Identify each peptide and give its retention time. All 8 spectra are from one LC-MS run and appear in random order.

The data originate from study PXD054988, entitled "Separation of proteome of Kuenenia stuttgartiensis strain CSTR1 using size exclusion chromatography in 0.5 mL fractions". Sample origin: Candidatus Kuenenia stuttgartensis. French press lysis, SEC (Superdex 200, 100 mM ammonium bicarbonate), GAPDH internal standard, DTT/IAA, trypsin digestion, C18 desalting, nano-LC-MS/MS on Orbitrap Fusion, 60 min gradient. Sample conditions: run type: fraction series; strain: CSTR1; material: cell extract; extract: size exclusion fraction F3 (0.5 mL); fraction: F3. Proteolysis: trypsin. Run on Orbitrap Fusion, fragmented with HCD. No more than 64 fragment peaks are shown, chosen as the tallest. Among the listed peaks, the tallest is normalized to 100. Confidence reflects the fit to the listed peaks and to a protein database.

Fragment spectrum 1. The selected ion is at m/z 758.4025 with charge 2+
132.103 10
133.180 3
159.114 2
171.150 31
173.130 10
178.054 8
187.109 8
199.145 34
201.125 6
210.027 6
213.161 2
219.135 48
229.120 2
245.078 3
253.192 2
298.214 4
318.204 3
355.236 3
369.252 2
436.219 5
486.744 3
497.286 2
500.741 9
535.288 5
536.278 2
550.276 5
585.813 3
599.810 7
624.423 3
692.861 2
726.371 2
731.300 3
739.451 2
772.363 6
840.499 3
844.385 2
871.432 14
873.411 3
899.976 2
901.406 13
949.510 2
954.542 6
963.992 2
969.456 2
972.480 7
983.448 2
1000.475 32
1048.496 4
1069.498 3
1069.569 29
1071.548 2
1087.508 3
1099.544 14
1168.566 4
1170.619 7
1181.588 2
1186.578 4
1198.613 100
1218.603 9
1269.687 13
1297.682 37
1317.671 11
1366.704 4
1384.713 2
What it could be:
1) VVVGIRDTNDEVSL (confidence 0.99)
Peak annotations: b11 = 1198.613 | y2 = 219.135 | b12 = 1297.682 | b2 = 199.145 | a2 = 171.150 | b10 = 1069.569 | a12 = 1269.687 | y12 = 1317.671 | y1 = 132.103 | y11 = 1218.603 | int(VS) = 187.109 | a11 = 1170.619 | b11^2+ = 599.810 | b9 = 954.542 | y2-18 = 201.125 | b10^2+ = 535.288 | y9 = 1048.496 | b13-18 = 1366.704 | b3 = 298.214 | b4 = 355.236 | b6 = 624.423 | b8 = 840.499 | int(DE) = 245.078 | y3 = 318.204 | b7 = 739.451 | b11-17 = 1181.588 | b13 = 1384.713 | b13^2+ = 692.861 | int(VS-28) = 159.114 | int(EV) = 229.120 | int(VVGI) = 369.252
Retention time: 25.0 min

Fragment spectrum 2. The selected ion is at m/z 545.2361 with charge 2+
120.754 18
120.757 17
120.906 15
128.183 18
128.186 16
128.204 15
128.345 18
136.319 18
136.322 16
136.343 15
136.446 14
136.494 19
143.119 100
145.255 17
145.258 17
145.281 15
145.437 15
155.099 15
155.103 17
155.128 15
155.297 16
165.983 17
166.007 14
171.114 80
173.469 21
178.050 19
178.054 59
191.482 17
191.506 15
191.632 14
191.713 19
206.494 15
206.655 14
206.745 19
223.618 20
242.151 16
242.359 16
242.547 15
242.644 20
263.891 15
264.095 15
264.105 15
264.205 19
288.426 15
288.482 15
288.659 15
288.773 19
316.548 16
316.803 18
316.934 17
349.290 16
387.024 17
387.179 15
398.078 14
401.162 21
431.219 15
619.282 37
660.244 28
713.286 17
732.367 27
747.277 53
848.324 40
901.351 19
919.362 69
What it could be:
1) AVATSGSDHGMG (confidence 0.99)
Peak annotations: a2 = 143.119 | b2 = 171.114 | y10 = 919.362 | y8 = 747.277 | y9 = 848.324 | y7 = 660.244 | y4 = 401.162 | y10-18 = 901.351 | b3 = 242.151 | y3 = 264.105
Retention time: 12.8 min

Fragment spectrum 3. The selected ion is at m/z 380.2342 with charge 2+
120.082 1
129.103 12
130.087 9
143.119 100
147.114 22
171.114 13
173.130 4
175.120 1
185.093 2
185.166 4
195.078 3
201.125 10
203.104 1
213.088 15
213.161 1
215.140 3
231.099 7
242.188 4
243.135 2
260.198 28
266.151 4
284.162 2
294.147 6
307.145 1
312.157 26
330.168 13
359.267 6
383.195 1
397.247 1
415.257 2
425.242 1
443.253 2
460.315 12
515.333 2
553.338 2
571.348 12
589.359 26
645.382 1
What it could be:
1) GLETVIK (confidence 0.99)
Peak annotations: a2 = 143.119 | y2 = 260.198 | y5 = 589.359 | int(ETV-18) = 312.157 | y1 = 147.114 | int(ET-18) = 213.088 | int(ETV) = 330.168 | b2 = 171.114 | y5-18 = 571.348 | y1-18 = 129.103 | y4 = 460.315 | int(TV) = 201.125 | y1-17 = 130.087 | int(ET) = 231.099 | y3 = 359.267 | int(TV-28) = 173.130 | int(VI-28) = 185.166 | y2-18 = 242.188 | int(LE-28) = 215.140 | int(LE) = 243.135 | int(LETV) = 443.253 | int(ET-28) = 203.104 | b4-18 = 383.195 | int(VI) = 213.161
Retention time: 18.8 min

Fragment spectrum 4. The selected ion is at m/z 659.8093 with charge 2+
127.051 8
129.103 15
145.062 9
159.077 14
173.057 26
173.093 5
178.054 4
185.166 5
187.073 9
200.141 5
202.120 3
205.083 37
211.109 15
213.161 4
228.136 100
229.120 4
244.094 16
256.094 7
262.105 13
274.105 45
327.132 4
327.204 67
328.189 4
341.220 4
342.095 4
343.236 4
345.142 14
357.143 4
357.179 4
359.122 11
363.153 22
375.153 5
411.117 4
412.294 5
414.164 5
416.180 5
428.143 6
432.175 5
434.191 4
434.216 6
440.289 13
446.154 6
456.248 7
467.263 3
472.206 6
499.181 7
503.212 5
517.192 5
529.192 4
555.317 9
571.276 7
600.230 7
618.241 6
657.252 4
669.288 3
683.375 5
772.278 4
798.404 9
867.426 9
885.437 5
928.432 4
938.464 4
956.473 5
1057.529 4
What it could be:
1) VQVIDQDSATGDA (confidence 0.99)
Peak annotations: b2 = 228.136 | b3 = 327.204 | int(DSA) = 274.105 | y2 = 205.083 | int(GD) = 173.057 | y4 = 363.153 | y3-18 = 244.094 | b2-17 = 211.109 | int(SA) = 159.077 | y4-18 = 345.142 | b4 = 440.289 | y3 = 262.105 | int(DQD) = 359.122 | b7 = 798.404 | b5 = 555.317 | b8-18 = 867.426 | y2-18 = 187.073 | int(GD-28) = 145.062 | int(DSA-18) = 256.094 | int(QVID) = 456.248 | y7-18 = 618.241 | int(IDQD) = 472.206 | int(DQDS) = 446.154 | a2 = 200.141 | y6-18 = 503.212 | a4 = 412.294 | b8 = 885.437 | int(AT) = 173.093 | b6 = 683.375 | y5-18 = 416.180 | int(VI-28) = 185.166 | int(DSAT) = 375.153 | b9 = 956.473 | int(QVI) = 341.220 | int(ID) = 229.120 | b9-18 = 938.464 | y5 = 434.191 | int(IDQ) = 357.179 | b10 = 1057.529 | int(VID) = 328.189 | int(VI) = 213.161
Retention time: 20.1 min

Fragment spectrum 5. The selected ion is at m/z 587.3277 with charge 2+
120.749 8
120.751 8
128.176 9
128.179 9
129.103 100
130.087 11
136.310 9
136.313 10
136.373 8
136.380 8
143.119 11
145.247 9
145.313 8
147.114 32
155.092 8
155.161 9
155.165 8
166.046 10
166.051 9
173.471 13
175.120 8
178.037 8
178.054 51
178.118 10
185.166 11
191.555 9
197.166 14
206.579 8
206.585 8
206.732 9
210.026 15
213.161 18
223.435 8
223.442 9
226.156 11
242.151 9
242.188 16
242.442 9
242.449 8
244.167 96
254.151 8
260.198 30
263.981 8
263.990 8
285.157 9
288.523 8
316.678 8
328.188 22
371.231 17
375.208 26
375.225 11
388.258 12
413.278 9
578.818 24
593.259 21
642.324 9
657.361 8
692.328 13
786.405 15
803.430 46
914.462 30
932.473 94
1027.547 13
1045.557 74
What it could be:
1) KLESQAEQLK (confidence 0.99)
Peak annotations: y1-18 = 129.103 | y8 = 932.473 | y9 = 1045.557 | y7 = 803.430 | y1 = 147.114 | y2 = 260.198 | b8 = 914.462 | parent-17^2+ = 578.818 | b3 = 371.231 | b2 = 242.188 | b7 = 786.405 | b9 = 1027.547 | y3 = 388.258 | y1-17 = 130.087 | b6 = 657.361
Retention time: 15.3 min

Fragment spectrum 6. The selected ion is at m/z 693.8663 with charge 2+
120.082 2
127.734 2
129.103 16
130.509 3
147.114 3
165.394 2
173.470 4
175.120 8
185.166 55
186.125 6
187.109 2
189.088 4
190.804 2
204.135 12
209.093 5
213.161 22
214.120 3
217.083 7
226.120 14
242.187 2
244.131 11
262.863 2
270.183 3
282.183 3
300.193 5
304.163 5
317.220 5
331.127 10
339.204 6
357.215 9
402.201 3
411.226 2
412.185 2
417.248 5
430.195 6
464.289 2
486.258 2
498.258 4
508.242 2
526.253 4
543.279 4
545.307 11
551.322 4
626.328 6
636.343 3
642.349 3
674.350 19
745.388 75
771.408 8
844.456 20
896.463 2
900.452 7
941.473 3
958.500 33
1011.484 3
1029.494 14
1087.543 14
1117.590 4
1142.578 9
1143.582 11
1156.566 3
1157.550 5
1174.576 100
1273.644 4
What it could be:
1) LVSENVAEQLER (confidence 0.99)
Peak annotations: y10 = 1174.576 | y6 = 745.388 | a2 = 185.166 | y8 = 958.500 | b2 = 213.161 | y7 = 844.456 | y5 = 674.350 | y9 = 1087.543 | y4 = 545.307 | int(SEN) = 331.127 | y1 = 175.120 | int(SE) = 217.083 | int(NV-28) = 186.125 | int(VSEN) = 430.195 | b3 = 300.193 | y10-17 = 1157.550 | y2 = 304.163 | y3 = 417.248 | b5 = 543.279 | b5-17 = 526.253 | y11 = 1273.644 | int(SE-28) = 189.088 | b3-18 = 282.183 | y10-18 = 1156.566 | y8-17 = 941.473 | int(NV) = 214.120 | b6 = 642.349 | int(VS) = 187.109 | b4-18 = 411.226
Retention time: 22.1 min

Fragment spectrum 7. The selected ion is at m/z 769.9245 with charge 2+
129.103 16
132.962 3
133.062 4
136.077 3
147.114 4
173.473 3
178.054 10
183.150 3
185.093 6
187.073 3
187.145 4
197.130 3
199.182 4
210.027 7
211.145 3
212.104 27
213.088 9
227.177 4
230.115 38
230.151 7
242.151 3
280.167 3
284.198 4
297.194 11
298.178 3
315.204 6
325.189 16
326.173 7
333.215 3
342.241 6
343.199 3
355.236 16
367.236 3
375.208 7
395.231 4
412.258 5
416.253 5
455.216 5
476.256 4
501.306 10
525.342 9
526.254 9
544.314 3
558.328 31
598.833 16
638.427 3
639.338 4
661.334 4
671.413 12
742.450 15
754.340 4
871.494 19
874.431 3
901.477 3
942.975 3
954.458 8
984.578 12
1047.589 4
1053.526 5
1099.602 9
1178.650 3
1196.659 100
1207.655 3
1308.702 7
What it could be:
1) GATLPDIEAIGPASVK (confidence 0.99)
Peak annotations: y12 = 1196.659 | b3 = 230.115 | y6 = 558.328 | b3-18 = 212.104 | y9 = 871.494 | y12^2+ = 598.833 | y1-18 = 129.103 | b4-18 = 325.189 | y8 = 742.450 | y7 = 671.413 | y10 = 984.578 | y5 = 501.306 | y11 = 1099.602 | int(PD) = 213.088 | int(PDIEA) = 526.254 | int(LPD) = 326.173 | y3-18 = 315.204 | int(PD-28) = 185.093 | int(PDIE) = 455.216 | int(PDIEAI) = 639.338 | y1 = 147.114 | int(LP) = 211.145 | int(AIG) = 242.151 | b4 = 343.199 | y12-18 = 1178.650 | int(LP-28) = 183.150 | y3 = 333.215
Retention time: 26.9 min

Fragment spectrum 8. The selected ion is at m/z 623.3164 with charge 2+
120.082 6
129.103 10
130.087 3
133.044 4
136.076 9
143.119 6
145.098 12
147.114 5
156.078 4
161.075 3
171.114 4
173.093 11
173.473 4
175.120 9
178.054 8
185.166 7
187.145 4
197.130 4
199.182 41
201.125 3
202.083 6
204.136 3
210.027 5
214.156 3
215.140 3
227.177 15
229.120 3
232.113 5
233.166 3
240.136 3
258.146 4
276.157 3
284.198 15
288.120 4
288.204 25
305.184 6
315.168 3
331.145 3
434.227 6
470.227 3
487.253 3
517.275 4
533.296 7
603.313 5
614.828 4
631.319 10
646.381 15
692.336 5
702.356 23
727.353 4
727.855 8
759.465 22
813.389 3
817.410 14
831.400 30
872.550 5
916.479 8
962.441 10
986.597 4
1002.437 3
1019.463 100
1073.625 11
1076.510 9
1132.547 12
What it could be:
1) ILGMEANNDIR (confidence 0.99)
Peak annotations: y9 = 1019.463 | a2 = 199.182 | y7 = 831.400 | y2 = 288.204 | y6 = 702.356 | b2 = 227.177 | b3 = 284.198 | y10 = 1132.547 | y5 = 631.319 | y8 = 962.441 | y1 = 175.120 | int(LG-28) = 143.119 | y4 = 517.275 | int(LG) = 171.114 | y9-17 = 1002.437 | int(DI-28) = 201.125 | y7-18 = 813.389 | int(DI) = 229.120
Retention time: 22.1 min